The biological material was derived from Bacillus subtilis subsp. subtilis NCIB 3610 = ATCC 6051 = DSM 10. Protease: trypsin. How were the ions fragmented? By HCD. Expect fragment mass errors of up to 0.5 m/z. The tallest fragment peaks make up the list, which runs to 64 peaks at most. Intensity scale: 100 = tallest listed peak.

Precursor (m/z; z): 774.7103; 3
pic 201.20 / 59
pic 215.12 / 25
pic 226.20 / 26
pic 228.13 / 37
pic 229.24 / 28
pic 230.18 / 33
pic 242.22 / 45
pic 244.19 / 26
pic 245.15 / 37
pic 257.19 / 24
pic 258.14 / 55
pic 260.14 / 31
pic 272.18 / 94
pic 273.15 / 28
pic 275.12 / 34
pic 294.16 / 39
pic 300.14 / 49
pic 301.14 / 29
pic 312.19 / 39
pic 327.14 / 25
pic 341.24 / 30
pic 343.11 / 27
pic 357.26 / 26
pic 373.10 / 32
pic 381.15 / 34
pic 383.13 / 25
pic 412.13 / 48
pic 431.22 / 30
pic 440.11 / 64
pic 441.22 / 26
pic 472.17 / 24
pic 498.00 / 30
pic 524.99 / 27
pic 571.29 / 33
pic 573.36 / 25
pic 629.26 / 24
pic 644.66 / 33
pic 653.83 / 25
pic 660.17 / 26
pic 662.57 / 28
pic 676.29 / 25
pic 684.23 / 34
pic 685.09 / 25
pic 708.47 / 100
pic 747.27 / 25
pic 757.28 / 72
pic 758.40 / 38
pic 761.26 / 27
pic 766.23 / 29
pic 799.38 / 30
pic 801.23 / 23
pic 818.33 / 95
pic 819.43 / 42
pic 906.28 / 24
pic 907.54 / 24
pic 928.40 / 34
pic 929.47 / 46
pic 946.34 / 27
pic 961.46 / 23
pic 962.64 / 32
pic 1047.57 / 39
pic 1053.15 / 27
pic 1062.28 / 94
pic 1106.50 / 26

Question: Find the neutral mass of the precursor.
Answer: That works out to 2321.109 Da: (m/z − 1.00728) × 3.

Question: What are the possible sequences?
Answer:
1) SLPTLQMLDEFTQGSFDHQK | secure

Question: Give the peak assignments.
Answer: y7 at 818.33, b2 at 201.20, y3 at 412.13, y7 iso1 at 819.43, y9 at 1047.57, y6^2+ or b4-H2O at 381.15, y2 at 275.12, y16^2+ at 962.64, y11^2+ at 662.57, y8 at 946.34, y6 at 761.26, y15^2+ at 906.28, b11-H2O^2+ at 629.26, y7-NH3 at 801.23

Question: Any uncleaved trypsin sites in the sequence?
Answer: Zero missed sites.

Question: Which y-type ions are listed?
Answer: y2, y3, y6, y7, y8, y9, y11, y15 and y16.

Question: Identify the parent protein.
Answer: Putative hydrolase YdeN (ydeN, P96671), residues 102 to 121.

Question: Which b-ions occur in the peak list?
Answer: b2.